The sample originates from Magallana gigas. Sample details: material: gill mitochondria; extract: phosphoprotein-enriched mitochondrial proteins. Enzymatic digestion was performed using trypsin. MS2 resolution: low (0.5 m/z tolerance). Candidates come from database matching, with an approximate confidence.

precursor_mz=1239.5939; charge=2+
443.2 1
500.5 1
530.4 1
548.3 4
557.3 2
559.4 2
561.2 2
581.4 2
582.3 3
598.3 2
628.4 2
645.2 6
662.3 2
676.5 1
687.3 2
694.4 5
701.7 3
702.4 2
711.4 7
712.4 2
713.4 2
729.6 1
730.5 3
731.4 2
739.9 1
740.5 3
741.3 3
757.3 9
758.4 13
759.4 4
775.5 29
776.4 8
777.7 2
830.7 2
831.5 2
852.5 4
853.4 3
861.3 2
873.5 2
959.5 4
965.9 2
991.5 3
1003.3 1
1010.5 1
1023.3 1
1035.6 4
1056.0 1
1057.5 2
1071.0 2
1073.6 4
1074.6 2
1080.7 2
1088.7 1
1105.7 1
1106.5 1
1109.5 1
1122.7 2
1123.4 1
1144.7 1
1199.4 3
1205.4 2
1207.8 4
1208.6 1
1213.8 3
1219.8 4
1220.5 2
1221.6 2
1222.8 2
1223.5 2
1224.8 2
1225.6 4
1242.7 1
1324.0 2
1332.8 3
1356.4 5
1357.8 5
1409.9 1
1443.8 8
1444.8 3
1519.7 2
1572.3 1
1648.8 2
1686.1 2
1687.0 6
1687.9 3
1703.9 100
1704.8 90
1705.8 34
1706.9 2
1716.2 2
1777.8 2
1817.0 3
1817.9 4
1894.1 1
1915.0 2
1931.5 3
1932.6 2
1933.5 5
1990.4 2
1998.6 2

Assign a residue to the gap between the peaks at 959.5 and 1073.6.
The separation is 114.1, consistent with asparagine (N) at residue mass 114.0.

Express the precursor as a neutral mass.
Take the m/z, subtract 1.00728, multiply what remains by 2, and you get 2477.173 Da.

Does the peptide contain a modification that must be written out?
Modified: yes (oxidation on M2).

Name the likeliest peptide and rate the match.
AM(ox)DTLNIPYSDPANEENSLLVR
Confidence in the match: firm
Lower-ranked matches: none

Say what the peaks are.
y7 = 830.7 | y8 = 959.5 | y9 = 1073.6 | y10 = 1144.7 | y13 = 1443.8 | y15 = 1703.9 | y15++ = 852.5 | y16 = 1817.0 | b5 = 548.3 | b7 = 775.5 | b9 = 1035.6 | b10 = 1122.7 | b15 = 1648.8 | b6-NH3 = 645.2 | b7-H2O = 757.3 | b7-NH3 = 758.4 | b7-NH3 isotope = 759.4 | b7 isotope = 776.4 | y9 isotope = 1074.6 | y13 isotope = 1444.8 | y15 isotope = 1704.8 | y16 isotope = 1817.9

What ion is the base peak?
m/z 1703.9 is due to y15, that is, the last 15 residues (PYSDPANEENSLLVR), charge 1+.